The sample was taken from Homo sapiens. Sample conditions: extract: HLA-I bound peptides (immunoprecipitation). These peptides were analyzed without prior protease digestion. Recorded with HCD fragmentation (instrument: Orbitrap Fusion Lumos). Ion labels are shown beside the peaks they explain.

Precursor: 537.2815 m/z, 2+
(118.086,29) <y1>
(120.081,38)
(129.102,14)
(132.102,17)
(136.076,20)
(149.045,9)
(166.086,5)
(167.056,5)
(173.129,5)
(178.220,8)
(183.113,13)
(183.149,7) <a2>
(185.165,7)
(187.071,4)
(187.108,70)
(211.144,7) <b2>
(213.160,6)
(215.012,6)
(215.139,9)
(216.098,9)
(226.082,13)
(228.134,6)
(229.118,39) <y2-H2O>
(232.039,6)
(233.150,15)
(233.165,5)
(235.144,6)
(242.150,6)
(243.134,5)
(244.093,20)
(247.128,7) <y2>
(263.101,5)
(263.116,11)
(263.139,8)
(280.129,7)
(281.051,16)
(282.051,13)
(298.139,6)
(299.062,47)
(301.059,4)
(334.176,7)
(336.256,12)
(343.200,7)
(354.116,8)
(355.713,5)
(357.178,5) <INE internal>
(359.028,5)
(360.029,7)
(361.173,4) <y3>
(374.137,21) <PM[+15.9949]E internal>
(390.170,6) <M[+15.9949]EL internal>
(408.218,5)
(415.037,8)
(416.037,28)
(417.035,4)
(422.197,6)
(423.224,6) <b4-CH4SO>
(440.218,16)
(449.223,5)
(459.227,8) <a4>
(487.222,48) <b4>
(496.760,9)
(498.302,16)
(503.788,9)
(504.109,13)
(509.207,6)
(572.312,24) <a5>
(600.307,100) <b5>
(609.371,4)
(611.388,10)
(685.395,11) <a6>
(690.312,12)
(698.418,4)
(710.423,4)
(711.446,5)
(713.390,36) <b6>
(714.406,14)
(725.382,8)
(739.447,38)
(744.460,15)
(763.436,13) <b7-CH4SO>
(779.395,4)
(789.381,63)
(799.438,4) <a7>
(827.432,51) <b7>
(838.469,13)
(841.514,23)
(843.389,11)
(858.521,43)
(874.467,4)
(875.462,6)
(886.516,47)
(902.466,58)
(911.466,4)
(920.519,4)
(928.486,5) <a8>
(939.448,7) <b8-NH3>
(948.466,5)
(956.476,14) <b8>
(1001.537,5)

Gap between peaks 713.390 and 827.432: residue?
The spacing of 114.042 matches asparagine (N), whose residue mass is 114.043.

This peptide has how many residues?
A total of 9 residues.

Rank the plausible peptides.
* IPM[+15.9949]ELINEV (prob. 0.90)
* DSQRLLNEV (prob. 0.10)

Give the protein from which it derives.
Histone acetyltransferase KAT2B (KAT2B, Q92831), residues 449 to 457.